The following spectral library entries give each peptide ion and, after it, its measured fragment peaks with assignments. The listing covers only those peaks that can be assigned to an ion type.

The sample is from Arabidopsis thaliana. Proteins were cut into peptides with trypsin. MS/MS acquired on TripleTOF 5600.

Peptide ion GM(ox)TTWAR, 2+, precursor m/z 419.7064
175.125 13 y1
205.067 6 b2
246.161 12 y2
410.700 33 precursor-H2O^2
432.243 21 y3
533.293 40 y4
616.328 12 y5-H2O
634.335 100 y5
Assignment confidence: strong

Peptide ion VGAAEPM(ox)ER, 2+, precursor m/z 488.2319
157.097 17 b2
228.137 41 b3
428.214 21 b5
456.236 11 precursor-CH4SO^2
484.256 32 y4-CH4SO
548.258 100 y4
677.300 47 y5
748.334 49 y6
819.355 20 y7
Assignment confidence: strong

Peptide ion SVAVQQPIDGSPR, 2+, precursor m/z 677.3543
159.110 6 a2
272.169 9 y2
357.215 16 b4
426.221 8 y8-H2O^2
485.274 6 b5
490.260 14 y9-H2O^2
499.259 12 y9^2
531.251 5 y5
575.312 15 y11-H2O^2
584.303 5 y11^2
595.318 9 b6-H2O
741.392 100 y7
851.442 10 y8-H2O
852.417 13 y8-NH3
869.456 36 y8
979.494 4 y9-H2O
980.478 7 y9-NH3
997.513 45 y9
1079.542 3 y10-NH3
1167.631 11 y11
Assignment confidence: strong

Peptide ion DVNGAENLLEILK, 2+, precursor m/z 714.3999
147.112 8 y1
187.109 54 a2
260.198 22 y2
329.143 8 b3
356.217 8 int. LLE
373.284 22 y3
386.167 12 b4
502.324 31 y4
598.338 5 y11-H2O^2
607.346 5 y11^2
615.409 43 y5
728.491 15 y6
813.383 12 b8
842.534 49 y7
953.566 22 y8-H2O
971.582 100 y8
1042.613 38 y9
1099.632 91 y10
1196.664 26 y11-NH3
1213.689 69 y11
Assignment confidence: very strong

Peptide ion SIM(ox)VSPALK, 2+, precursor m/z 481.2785
173.128 32 a2
201.125 15 b2
256.129 7 int. SPA
334.144 4 int. M(ox)VS
348.165 19 b3
381.219 29 y7^2
428.290 37 y4
515.314 29 y5
614.395 47 y6
743.423 4 y7-H2O
761.422 100 y7
874.524 8 y8
Assignment confidence: very strong